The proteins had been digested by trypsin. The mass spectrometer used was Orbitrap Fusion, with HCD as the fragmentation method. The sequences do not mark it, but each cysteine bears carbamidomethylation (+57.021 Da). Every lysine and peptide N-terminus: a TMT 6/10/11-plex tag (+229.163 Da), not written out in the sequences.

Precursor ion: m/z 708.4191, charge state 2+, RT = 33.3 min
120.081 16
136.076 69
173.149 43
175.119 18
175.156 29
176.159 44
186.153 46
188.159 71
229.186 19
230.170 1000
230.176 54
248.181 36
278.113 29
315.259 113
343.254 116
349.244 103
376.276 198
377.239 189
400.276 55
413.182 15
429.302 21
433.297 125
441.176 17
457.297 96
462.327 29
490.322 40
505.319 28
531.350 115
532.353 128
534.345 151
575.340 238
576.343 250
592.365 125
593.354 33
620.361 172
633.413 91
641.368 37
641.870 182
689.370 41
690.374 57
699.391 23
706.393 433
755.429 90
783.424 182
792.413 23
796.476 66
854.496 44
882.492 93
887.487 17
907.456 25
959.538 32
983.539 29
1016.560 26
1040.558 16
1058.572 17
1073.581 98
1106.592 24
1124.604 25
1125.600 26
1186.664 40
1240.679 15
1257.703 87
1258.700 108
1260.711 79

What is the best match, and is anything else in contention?
LGGYYVTGK (99%)

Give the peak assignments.
y1	376.276
y2	433.297
y3	534.345
y4	633.413
y5	796.476
y6	959.538
y7	1016.560
y8	1073.581
b1	343.254
b2	400.276
b3	457.297
b4	620.361
b5	783.424
b6	882.492
b7	983.539
b8	1040.558
a1	315.259
a3	429.302
a4	592.365
a5	755.429
a6	854.496
int(GGY)	278.113
int(GGYY)	441.176
Y immonium	136.076
whole tag	230.170

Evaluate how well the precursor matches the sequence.
We calculate m/z 708.4186, so the error is +0.7 ppm.

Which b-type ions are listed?
b1, b2, b3, b4, b5, b6, b7 and b8.

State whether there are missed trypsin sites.
No, none.